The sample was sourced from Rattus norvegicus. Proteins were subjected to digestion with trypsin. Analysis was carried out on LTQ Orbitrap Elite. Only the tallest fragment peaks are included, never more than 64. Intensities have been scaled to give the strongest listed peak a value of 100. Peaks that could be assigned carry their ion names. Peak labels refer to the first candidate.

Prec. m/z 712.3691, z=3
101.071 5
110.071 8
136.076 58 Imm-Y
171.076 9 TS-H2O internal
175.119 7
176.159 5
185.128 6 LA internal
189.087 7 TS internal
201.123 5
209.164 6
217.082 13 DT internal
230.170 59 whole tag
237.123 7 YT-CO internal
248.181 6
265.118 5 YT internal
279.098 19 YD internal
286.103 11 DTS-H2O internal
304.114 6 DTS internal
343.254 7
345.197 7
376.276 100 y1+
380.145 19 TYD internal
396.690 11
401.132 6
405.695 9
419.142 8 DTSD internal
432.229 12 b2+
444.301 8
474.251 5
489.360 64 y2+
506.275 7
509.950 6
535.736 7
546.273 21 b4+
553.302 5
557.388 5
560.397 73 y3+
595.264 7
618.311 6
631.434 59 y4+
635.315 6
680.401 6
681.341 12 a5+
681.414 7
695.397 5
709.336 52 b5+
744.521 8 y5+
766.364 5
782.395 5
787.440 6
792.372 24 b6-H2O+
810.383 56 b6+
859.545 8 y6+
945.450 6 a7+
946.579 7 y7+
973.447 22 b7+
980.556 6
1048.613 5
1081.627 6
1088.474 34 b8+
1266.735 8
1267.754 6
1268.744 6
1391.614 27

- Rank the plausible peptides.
  1. [+229.1629]-SDGGYTYDTSDLAAIK[+229.1629] 0.99

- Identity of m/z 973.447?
  m/z 973.447 = b7+; the first 7 residues (SDGGYTY), charge 1+.

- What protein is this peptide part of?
  Arginine--tRNA ligase, cytoplasmic (Rars1, P40329), residues 378 to 393.